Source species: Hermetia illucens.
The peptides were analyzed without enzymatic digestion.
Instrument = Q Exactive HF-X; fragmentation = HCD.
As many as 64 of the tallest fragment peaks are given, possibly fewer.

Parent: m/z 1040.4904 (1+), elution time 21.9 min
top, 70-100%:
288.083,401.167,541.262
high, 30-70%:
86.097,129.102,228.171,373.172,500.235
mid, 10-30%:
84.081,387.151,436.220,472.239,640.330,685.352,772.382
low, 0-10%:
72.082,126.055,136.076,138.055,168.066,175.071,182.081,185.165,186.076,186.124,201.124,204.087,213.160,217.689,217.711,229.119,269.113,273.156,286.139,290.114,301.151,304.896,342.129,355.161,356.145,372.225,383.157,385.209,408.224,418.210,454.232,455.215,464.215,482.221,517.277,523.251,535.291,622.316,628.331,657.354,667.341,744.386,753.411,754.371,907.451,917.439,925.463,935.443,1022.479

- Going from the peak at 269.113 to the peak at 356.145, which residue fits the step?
  Taking the difference yields 87.032, in agreement with serine (S), residue mass 87.032.

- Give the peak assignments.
    72.082 imm(V)
  84.081 imm(K-NH3)
  86.097 imm(L/I)
  136.076 imm(Y)
  185.165 internal-IV-CO
  186.124 internal-KG
  201.124 internal-DI-CO
  213.160 internal-IV
  228.171 internal-VK
  229.119 internal-DI
  269.113 y2
  273.156 internal-KGS
  286.139 internal-GDI
  288.083 b3
  356.145 y3
  372.225 internal-VKGS
  373.172 a4
  385.209 internal-GDIV
  401.167 b4
  436.220 internal-KGSY
  472.239 a5
  482.221 b5-H2O
  500.235 b5
  523.251 y5-H2O
  541.262 y5
  622.316 y6-H2O
  628.331 b6
  640.330 y6
  657.354 a7
  667.341 b7-H2O
  685.352 b7
  744.386 a8
  753.411 y7
  754.371 b8-H2O
  772.382 b8
  907.451 y9-H2O
  917.439 b9-H2O
  925.463 y9
  935.443 b9
  1022.479 precursor-H2O

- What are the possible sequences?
  * DGDIVKGSYS	0.99

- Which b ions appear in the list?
  b3, b4, b5, b6, b7, b8 and b9.

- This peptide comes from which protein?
  Larval cuticle protein A2B (HERILL_LOCUS6310, A0A7R8YT67), residues 160 to 169.

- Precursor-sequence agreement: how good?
  Theoretical m/z = 1040.4895, thus error = +0.9 ppm.

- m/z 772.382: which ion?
  What appears at m/z 772.382 is b8, namely the first 8 residues (DGDIVKGS), charge 1+.